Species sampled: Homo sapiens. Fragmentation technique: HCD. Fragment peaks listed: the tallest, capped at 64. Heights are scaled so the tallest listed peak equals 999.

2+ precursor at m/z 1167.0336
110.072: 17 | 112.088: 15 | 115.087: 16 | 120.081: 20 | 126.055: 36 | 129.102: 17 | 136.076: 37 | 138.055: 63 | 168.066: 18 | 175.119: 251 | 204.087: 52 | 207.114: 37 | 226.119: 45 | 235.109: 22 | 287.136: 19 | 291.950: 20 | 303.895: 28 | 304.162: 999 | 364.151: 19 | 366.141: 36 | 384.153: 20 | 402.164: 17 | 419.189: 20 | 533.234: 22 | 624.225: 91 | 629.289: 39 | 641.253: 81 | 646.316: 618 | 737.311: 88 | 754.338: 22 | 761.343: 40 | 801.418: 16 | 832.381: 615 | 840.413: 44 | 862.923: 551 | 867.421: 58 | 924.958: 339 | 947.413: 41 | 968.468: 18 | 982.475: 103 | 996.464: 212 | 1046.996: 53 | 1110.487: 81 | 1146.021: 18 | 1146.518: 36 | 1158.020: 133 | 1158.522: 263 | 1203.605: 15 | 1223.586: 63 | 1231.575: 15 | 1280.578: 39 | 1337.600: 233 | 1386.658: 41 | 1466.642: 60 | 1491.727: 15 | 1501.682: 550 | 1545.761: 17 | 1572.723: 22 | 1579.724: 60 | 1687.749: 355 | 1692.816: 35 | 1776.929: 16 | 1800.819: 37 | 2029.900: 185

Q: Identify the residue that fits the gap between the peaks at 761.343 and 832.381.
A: Taking the difference yields 71.038, in agreement with alanine (A), residue mass 71.037.

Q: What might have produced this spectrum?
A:
- [-17.0265]-QEEDRIIEGGIYDADLNDER - 0.99

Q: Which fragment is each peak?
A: imm(R-NH3) (112.088), imm(Y) (136.076), y1 (175.119), y2-NH3 (287.136), y2 (304.162), y3-NH3 (402.164), y3 (419.189), y4 (533.234), b5-NH3 (624.225), y5-NH3 (629.289), b5 (641.253), y5 (646.316), b6-NH3 (737.311), b6 (754.338), y6 (761.343), y7 (832.381), b7 (867.421), y16^2+ (924.958), y8 (947.413), a8 (968.468), y17^2+ (982.475), b8 (996.464), y18^2+ (1046.996), precursor-H2O^2+ (1158.020), precursor-NH3^2+ (1158.522), b11 (1223.586), y11 (1280.578), y12 (1337.600), b12 (1386.658), y13 (1466.642), b13 (1501.682), b14 (1572.723), y14 (1579.724), b15 (1687.749), y15 (1692.816), b16 (1800.819), b18 (2029.900)

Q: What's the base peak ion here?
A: m/z 304.162, ion y2, the last 2 residues (ER), charge 1+.

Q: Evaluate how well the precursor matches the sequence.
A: Calculated m/z 1167.0300 implies an error of +3.1 ppm.

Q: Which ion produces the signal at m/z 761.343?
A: The peak at m/z 761.343 belongs to y6, i.e. the last 6 residues (DLNDER), charge 1+.